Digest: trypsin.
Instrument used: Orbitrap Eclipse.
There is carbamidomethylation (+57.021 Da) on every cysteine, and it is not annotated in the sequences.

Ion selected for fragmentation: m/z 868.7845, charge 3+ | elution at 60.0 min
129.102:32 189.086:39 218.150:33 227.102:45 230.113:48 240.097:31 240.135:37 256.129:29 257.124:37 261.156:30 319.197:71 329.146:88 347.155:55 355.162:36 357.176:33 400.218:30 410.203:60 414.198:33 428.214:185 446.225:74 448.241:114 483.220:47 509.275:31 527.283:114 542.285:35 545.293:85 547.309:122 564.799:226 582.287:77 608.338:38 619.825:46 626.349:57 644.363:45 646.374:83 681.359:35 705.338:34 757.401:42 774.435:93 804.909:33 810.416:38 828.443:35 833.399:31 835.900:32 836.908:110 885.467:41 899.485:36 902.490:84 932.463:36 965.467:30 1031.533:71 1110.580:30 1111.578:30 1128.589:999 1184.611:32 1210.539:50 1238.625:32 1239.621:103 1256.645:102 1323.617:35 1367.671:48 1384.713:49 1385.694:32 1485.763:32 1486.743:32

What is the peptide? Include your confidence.
STGTVVVTTATTTQQPQ[Deamidated]QQVVETAK (0.95)

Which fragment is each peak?
- 218.150: y2
- 319.197: y3
- 448.241: y4
- 547.309: y5
- 646.374: y6
- 774.435: y7
- 902.490: y8
- 1031.533: y9
- 1128.589: y10
- 564.799: y10^2+
- 1256.645: y11
- 1384.713: y12
- 1485.763: y13
- 189.086: b2
- 347.155: b4
- 446.225: b5
- 545.293: b6
- 644.363: b7
- 129.102: y1-H2O
- 757.401: y7-NH3
- 885.467: y8-NH3
- 1110.580: y10-H2O
- 1238.625: y11-H2O
- 1239.621: y11-NH3
- 619.825: y11-H2O^2+
- 1367.671: y12-NH3
- 329.146: b4-H2O
- 428.214: b5-H2O
- 527.283: b6-H2O
- 626.349: b7-H2O
- 828.443: b9-H2O
- 899.485: b10-H2O
- 227.102: int(PQ[Deamidated])
- 230.113: int(TQ)
- 257.124: int(QQ)
- 355.162: int(QPQ[Deamidated])
- 483.220: int(QQPQ[Deamidated])
- 582.287: int(PQ[Deamidated]QQV)
- 681.359: int(PQ[Deamidated]QQVV)
- 1111.578: y10-H2O isotope

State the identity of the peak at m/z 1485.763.
The identity of the m/z 1485.763 peak is y13: the last 13 residues (TQQPQQQVVETAK), charge 1+.

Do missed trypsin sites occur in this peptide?
There are none.

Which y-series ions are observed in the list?
y2, y3, y4, y5, y6, y7, y8, y9, y10, y11, y12 and y13.